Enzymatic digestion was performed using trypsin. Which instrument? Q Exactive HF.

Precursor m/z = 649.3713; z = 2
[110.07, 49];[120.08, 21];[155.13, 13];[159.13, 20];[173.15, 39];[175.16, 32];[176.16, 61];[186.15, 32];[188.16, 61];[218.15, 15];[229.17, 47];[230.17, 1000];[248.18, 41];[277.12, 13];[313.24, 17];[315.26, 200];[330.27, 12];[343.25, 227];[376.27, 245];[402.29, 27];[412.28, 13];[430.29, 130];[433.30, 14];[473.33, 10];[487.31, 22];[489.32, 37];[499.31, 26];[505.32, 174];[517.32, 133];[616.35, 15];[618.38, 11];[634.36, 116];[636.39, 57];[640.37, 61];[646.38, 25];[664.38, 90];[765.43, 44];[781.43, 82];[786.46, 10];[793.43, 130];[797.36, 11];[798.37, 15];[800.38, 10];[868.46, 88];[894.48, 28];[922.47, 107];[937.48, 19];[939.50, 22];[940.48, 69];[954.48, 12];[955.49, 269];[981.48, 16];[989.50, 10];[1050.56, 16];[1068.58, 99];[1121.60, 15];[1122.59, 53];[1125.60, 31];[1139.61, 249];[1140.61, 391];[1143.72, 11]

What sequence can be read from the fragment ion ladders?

The precursor m/z of 649.3713 at charge 2+ translates to a neutral mass of 1296.728 Da.

The y series is read from the C-terminus and starts from water plus a proton (19.018):
y1 376.27: +357.25 = K(+229.16)
y2 505.32: +129.05 = E
y3 634.36: +129.04 = E
y4 781.43: +147.07 = F
y5 868.46: +87.03 = S
y6 955.49: +87.03 = S
What is left from the last y ion to MH+: 342.25 = L/I with the terminal +229.16

b-ion series, N-terminus onward, starting at 1.007 (a proton):
b1 343.25: +342.24 = L/I with the terminal +229.16
b2 430.29: +87.04 = S
b3 517.32: +87.03 = S
b4 664.38: +147.06 = F
b5 793.43: +129.05 = E
b6 922.47: +129.04 = E
Difference between MH+ less water and the last b ion: 357.25 = K(+229.16)

Match = (+229.16)-LSSFEEK(+229.16), mass (calc.) = 1296.733 Da. These steps cannot tell L from I.

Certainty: 99%
Interpreted peaks:
ion	m/z
immonium F	120.08
whole tag	230.17
internal FE	277.12
a1+	315.26
b1+	343.25
y1+	376.27
a2+	402.29
b2-H2O+	412.28
b2+	430.29
y2-H2O+	487.31
a3+	489.32
b3-H2O+	499.31
y2+	505.32
b3+	517.32
y3-H2O+	616.35
y3+	634.36
a4+	636.39
precursor-H2O++	640.37
b4-H2O+	646.38
b4+	664.38
a5+	765.43
y4+	781.43
b5+	793.43
y5+	868.46
a6+	894.48
b6+	922.47
y6-H2O+	937.48
y6+	955.49